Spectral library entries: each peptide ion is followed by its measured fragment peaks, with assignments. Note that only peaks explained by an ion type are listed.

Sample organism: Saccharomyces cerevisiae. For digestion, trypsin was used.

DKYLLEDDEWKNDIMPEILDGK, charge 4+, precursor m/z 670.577
159.091	14 [immonium W]
204.133	23 [y2]
226.118	11 [b2-H2O]
227.102	26 [b2-NH3]
244.130	10 [b2]
319.161	15 [y3]
340.186	22 [PEI internal]
343.162	6 [NDI internal]
386.216	41 [y7++]
389.183	7 [b3-H2O]
407.191	10 [b3]
432.245	20 [y4]
520.277	18 [b4]
545.330	19 [y5]
568.298	20 [PEILD internal]
633.357	12 [b5]
674.372	11 [y6]
771.425	100 [y7]
823.868	5 [b13-H2O++]
832.875	36 [b13++]
877.438	5 [b7]
889.413	5 [b14++]
902.465	9 [y8]
992.455	6 [b8]
1121.510	7 [b9]
1307.580	11 [b10]
Chance of being right: 0.99

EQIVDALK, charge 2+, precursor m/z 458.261
102.055	16 [a1]
129.102	47 [y1-H2O]
130.086	33 [y1-NH3]
147.112	79 [y1]
240.098	80 [b2-H2O]
242.186	10 [y2-H2O]
258.108	19 [b2]
260.197	56 [y2]
286.139	35 [VDA internal]
300.153	10 [DAL internal]
328.187	21 [IVD internal]
331.234	36 [y3]
353.182	23 [b3-H2O]
384.734	12 [y7-H2O++]
399.223	28 [IVDA internal]
428.249	16 [y4-H2O]
446.262	80 [y4]
545.330	100 [y5]
658.413	92 [y6]
769.449	12 [y7-NH3]
Chance of being right: 0.99